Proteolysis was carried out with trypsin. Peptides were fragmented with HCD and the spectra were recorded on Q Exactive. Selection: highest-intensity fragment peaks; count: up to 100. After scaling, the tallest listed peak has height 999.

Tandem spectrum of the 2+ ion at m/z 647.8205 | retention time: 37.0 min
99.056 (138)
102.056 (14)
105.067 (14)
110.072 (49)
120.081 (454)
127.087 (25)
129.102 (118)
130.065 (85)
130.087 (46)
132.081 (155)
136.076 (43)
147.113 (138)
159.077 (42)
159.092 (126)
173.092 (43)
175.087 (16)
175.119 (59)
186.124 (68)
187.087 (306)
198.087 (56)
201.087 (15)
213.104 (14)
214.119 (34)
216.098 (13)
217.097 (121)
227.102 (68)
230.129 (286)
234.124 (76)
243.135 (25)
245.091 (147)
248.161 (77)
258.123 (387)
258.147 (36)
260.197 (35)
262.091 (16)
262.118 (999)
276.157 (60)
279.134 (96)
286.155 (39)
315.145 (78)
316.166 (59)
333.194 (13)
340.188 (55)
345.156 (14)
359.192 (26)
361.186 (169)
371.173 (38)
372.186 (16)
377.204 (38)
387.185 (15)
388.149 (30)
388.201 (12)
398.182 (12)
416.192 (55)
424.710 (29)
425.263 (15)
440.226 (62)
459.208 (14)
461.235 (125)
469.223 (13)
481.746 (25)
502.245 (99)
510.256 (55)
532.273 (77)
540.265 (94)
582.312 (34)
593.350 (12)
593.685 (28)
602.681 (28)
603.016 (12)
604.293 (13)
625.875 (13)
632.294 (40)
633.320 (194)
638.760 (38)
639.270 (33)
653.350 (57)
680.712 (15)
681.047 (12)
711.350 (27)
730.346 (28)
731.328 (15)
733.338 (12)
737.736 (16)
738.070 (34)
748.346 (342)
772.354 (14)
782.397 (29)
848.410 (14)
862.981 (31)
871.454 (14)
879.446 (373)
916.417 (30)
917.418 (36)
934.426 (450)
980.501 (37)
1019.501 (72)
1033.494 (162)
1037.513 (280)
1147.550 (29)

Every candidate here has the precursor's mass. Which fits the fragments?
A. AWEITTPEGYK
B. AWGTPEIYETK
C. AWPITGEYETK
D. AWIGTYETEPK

B, which is AWGTPEIYETK. Matching b and y ions: 3 for A, 13 for B, 6 for C and 3 for D.

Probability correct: 99%
Fragment matches:
mz,ion
102.056,imm(E)
129.102,y1-H2O
130.087,y1-NH3
136.076,imm(Y)
147.113,y1
159.092,imm(W)
230.129,a2
248.161,y2
258.123,b2
315.145,b3
340.188,int(PEI)
345.156,int(WGT)
359.192,y3-H2O
377.204,y3
388.201,a4
398.182,b4-H2O
416.192,b4
440.226,y7++
481.746,y8-H2O++
510.256,y9-H2O++
540.265,y4
632.294,int(PEIYE)
653.350,y5
733.338,int(PEIYET)
782.397,y6
879.446,y7
980.501,y8
1019.501,y9-H2O
1037.513,y9
Apparently also in the isolation window: FNVWDTAGQEK, charge 2, m/z 647.81; its peaks: b2 262.118, y2 276.157, b3 361.186, y4 461.235, y5 532.273, y6 633.320, y7 748.346, y8 934.426, y9 1033.494